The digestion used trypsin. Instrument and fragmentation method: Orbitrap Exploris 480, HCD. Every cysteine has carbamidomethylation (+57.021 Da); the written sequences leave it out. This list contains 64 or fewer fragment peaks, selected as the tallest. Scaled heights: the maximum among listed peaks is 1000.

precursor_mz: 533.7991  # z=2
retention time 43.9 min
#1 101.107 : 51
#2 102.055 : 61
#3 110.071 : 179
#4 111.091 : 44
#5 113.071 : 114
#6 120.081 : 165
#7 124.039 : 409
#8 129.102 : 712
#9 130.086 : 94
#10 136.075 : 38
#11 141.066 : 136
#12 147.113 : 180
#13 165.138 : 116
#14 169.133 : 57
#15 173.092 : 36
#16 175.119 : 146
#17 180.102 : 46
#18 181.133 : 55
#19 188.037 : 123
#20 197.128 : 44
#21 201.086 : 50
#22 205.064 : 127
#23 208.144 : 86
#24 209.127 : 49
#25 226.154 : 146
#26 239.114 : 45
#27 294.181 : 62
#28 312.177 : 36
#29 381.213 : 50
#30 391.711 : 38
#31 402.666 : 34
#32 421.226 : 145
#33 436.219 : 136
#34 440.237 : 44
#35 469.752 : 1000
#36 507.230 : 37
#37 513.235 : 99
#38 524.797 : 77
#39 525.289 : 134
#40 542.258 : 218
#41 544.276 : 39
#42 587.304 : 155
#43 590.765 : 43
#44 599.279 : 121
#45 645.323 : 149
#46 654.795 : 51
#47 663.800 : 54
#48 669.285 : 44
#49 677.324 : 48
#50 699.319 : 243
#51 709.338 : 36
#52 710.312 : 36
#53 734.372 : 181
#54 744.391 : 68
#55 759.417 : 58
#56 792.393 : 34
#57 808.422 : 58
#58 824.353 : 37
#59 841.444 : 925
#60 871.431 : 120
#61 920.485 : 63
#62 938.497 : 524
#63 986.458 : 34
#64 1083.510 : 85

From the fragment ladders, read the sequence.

The precursor at m/z 533.7991 with charge 2+ has a neutral mass of 1065.584 Da.

y series read C-terminus first; origin at water plus a proton (19.018):
y1 147.113: +128.095 = K
y2 294.181: +147.068 = F
y3 381.213: +87.032 = S
y4 544.276: +163.063 = Y
y5 645.323: +101.047 = T
y6 744.391: +99.068 = V
y7 841.444: +97.053 = P
y8 938.497: +97.053 = P
Difference between MH+ and the last y ion: 128.09 = K

b series from the N-terminal end, starting value H+ (1.007):
b2 226.154: +225.147 = possibly K + P (order not shown)
b? 920.485: +694.331 = a gap, left open
Final b -> MH+ less water: 128.10 = K

It matches KPPVTYSFK, which is 1065.586 Da by calculation.

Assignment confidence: 0.99
Peak annotations: 147.113 [y(1)], 294.181 [y(2)], 381.213 [y(3)], 544.276 [y(4)], 645.323 [y(5)], 744.391 [y(6)], 841.444 [y(7)], 421.226 [y(7)++], 938.497 [y(8)], 469.752 [y(8)++], 226.154 [b(2)], 920.485 [b(8)], 129.102 [y(1)-H2O], 130.086 [y(1)-NH3], 208.144 [b(2)-H2O], 209.127 [b(2)-NH3], 101.107 [a(1)], 524.797 [precursor-H2O++], 525.289 [precursor-NH3++], 169.133 [int. PV-CO], 197.128 [int. PV], 120.081 [immonium F], 136.075 [immonium Y]
Apparently also in the isolation window: GM[Oxidation]AENPDHFFQHR, 3+, precursor 534.57. Ions: 175.119 [y(1)], 205.064 [b(2)], 312.177 [y(2)], 440.237 [y(3)], 587.304 [y(4)], 734.372 [y(5)], 871.431 [y(6)], 986.458 [y(7)], 1083.510 [y(8)]